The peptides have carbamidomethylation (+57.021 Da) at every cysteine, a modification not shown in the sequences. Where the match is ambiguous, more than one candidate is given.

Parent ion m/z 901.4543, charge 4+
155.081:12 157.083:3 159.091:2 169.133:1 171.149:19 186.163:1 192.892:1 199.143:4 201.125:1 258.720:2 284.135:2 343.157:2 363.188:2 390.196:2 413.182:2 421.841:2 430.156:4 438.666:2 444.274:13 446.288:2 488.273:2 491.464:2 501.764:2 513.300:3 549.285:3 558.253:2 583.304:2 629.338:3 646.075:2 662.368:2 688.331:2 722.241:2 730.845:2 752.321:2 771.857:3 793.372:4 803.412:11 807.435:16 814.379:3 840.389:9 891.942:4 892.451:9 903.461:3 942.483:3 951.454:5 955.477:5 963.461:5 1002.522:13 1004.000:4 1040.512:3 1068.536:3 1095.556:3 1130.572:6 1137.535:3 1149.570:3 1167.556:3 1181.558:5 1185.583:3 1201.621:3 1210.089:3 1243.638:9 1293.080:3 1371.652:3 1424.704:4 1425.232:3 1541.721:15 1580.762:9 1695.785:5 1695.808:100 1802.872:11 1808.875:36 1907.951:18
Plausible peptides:
1. VVGGEDAKPGQFPWQVVLN[+0.9840]GKVDAFCGGSIVNEK - highly likely, 90%
Formula: C161H248N42O50S | Explained intensity: 54% | Bond coverage: 12 of 33 | Protein's organism: Homo sapiens | Neutral mass: 3601.788 Da | Order not fixed by the main ion series: G3-F12, P13-Q15, K21-D23, A24-F25, G27-V31, N32-K34
Identified fragments: 390.20 is y3 | 803.41 is y8 | 963.46 is y9 | 1181.56 is y11 | 1580.76 is y15 | 1695.81 is y16 | 1808.88 is y17 | 1907.95 is y18 | 1004.00 is y19++ | 199.14 is b2 | 1185.58 is b12 | 1040.51 is b20++ | 892.45 is b10-H2O | 1167.56 is b12-H2O | 1095.56 is b21-H2O++ | 171.15 is a2 | 155.08 is int(PG) | 284.14 is int(PW) | 343.16 is int(VNE) | 159.09 is W immonium

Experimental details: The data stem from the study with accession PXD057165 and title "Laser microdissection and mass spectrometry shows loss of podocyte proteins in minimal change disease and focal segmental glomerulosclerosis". This one is from Homo sapiens. Sample conditions: material: kidney glomeruli (laser-microdissected, FFPE biopsy); clinical group: control (time zero kidney transplant). The sample was digested using trypsin. Note that the instrument was Q Exactive.